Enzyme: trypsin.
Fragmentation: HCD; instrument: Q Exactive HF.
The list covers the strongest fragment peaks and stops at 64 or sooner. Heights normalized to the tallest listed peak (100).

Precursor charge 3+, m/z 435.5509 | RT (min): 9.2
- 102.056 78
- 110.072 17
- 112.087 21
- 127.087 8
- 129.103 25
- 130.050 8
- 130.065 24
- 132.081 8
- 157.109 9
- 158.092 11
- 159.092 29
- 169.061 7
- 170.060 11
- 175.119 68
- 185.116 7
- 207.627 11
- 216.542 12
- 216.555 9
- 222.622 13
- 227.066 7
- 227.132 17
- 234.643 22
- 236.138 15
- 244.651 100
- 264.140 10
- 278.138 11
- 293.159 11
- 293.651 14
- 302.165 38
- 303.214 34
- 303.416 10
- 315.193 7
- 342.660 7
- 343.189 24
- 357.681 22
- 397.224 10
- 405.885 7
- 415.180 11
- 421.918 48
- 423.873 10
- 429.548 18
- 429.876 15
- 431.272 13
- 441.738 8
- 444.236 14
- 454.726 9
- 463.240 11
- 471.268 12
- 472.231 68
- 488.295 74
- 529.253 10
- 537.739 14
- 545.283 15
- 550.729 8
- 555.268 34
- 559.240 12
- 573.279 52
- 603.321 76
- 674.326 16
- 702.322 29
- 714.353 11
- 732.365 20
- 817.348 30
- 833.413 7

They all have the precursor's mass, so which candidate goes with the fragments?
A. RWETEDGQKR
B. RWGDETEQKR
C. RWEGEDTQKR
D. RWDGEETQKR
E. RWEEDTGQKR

A. Matched b and y ions stand at 14 for A, 4 for B, 7 for C, 4 for D and 9 for E.

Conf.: 99%
Labelled peaks:
  244.651 y4 2+
  102.056 imm E
  603.321 y5
  488.295 y4
  175.119 y1
  472.231 b3
  573.279 b4
  302.165 y5 2+
  303.214 y2
  555.268 b4-H2O
  817.348 b6
  702.322 b5
  159.092 imm W
  343.189 b2
  357.681 y6-H2O 2+
  112.087 imm R-NH3
  732.365 y6
  429.548 precursor-H2O 3+
  674.326 a5
  545.283 a4
  429.876 precursor-NH3 3+
  236.138 y4-NH3 2+
  444.236 a3
  293.651 y5-NH3 2+
  431.272 y3
  471.268 y4-NH3
  278.138 b4-H2O 2+
  714.353 y6-H2O
  158.092 y1-NH3
  207.627 y3-NH3 2+
  293.159 y5-H2O 2+
  157.109 y1-H2O
  833.413 y7
  342.660 b5-H2O 2+
  315.193 a2